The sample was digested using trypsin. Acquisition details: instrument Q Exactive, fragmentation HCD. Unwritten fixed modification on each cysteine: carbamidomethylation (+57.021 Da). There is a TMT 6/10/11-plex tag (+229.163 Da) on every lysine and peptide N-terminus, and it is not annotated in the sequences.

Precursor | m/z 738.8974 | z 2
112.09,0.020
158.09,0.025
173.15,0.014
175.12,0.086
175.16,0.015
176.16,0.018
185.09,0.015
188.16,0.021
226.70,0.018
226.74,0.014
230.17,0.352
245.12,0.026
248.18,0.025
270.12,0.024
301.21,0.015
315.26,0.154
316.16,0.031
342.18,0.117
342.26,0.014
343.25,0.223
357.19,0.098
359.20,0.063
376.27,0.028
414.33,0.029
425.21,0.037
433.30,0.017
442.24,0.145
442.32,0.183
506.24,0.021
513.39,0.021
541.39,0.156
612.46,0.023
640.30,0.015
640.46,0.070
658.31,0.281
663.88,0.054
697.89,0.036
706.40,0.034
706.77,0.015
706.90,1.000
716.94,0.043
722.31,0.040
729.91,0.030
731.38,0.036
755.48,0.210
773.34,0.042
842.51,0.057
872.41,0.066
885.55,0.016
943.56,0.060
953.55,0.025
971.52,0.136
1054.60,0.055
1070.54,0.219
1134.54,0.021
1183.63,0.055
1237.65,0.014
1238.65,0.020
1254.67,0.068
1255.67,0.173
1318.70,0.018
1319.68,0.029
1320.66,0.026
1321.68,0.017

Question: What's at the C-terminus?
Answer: R, arginine.

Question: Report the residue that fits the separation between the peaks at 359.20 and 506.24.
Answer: The gap equals 147.04 and corresponds to methionine (M) with oxidation, which has a residue mass of 147.04.

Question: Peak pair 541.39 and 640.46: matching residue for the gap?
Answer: The separation is 99.07, consistent with valine (V) at residue mass 99.07.

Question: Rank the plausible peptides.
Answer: IVVVDSEM(+15.99)PSR (confidence 0.99)

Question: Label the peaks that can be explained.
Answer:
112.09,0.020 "immonium R-NH3"
158.09,0.025 "y1-NH3"
173.15,0.014 "n/a"
175.12,0.086 "y1"
175.16,0.015 "n/a"
176.16,0.018 "n/a"
185.09,0.015 "n/a"
188.16,0.021 "n/a"
226.70,0.018 "n/a"
226.74,0.014 "n/a"
230.17,0.352 "tag ion"
245.12,0.026 "y2-NH3"
248.18,0.025 "n/a"
270.12,0.024 "n/a"
301.21,0.015 "n/a"
315.26,0.154 "a1"
316.16,0.031 "n/a"
342.18,0.117 "y3-NH3"
342.26,0.014 "n/a"
343.25,0.223 "b1"
357.19,0.098 "n/a"
359.20,0.063 "y3"
376.27,0.028 "n/a"
414.33,0.029 "n/a"
425.21,0.037 "n/a"
433.30,0.017 "n/a"
442.24,0.145 "y4-CH4SO"
442.32,0.183 "b2"
506.24,0.021 "y4"
513.39,0.021 "a3"
541.39,0.156 "b3"
612.46,0.023 "a4"
640.30,0.015 "n/a"
640.46,0.070 "b4"
658.31,0.281 "y6-CH4SO"
663.88,0.054 "n/a"
697.89,0.036 "n/a"
706.40,0.034 "n/a"
706.77,0.015 "n/a"
706.90,1.000 "precursor-CH4SO(2+)"
716.94,0.043 "n/a"
722.31,0.040 "y6"
729.91,0.030 "n/a"
731.38,0.036 "n/a"
755.48,0.210 "b5"
773.34,0.042 "y7-CH4SO"
842.51,0.057 "b6"
872.41,0.066 "y8-CH4SO"
885.55,0.016 "n/a"
943.56,0.060 "n/a"
953.55,0.025 "b7-H2O"
971.52,0.136 "n/a"
1054.60,0.055 "b8-CH4SO"
1070.54,0.219 "y10-CH4SO"
1134.54,0.021 "y10"
1183.63,0.055 "n/a"
1237.65,0.014 "n/a"
1238.65,0.020 "n/a"
1254.67,0.068 "n/a"
1255.67,0.173 "n/a"
1318.70,0.018 "n/a"
1319.68,0.029 "n/a"
1320.66,0.026 "n/a"
1321.68,0.017 "n/a"

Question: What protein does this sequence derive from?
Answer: Phospholipase D alpha 1 (PLDALPHA1, Q38882), residues 335 to 345 (other genes whose proteins hold it: 2).

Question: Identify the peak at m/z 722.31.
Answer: The m/z 722.31 peak is y6, meaning the last 6 residues (SEMPSR), charge 1+.